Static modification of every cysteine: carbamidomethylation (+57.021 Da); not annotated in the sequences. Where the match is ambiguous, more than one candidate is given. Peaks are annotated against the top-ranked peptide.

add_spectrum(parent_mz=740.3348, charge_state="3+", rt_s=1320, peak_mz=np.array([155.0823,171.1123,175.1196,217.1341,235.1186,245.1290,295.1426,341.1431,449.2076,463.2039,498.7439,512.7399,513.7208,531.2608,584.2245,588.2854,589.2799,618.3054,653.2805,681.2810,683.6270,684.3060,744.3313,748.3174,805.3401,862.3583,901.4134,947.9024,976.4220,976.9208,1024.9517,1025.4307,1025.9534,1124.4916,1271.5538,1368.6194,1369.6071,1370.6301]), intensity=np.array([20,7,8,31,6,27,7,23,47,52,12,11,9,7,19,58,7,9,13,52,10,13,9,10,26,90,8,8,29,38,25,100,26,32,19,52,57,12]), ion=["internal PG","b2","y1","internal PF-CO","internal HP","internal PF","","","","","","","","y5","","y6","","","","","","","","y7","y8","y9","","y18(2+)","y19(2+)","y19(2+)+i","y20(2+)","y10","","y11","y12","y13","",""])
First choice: AVPGGTACHPFVYGGCGGNANR (confident)
Calculated mass: 2217.9796 Da | Precursor error: +1.3 ppm | Backbone bonds with an ion: 13 of 21 | Measured neutral mass: 2217.983 Da | Order not fixed by the main ion series: A1-V2, G5-H9, G18-N21

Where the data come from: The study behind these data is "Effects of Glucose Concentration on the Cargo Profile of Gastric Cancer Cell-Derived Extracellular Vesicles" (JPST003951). Organism(s): Mus musculus. Recorded for this sample: strain: GAN-KP gastric cancer cells; material: extracellular vesicles from conditioned medium. Enzymatic digestion was performed using trypsin. The mass spectrometer used for acquisition was Q Exactive.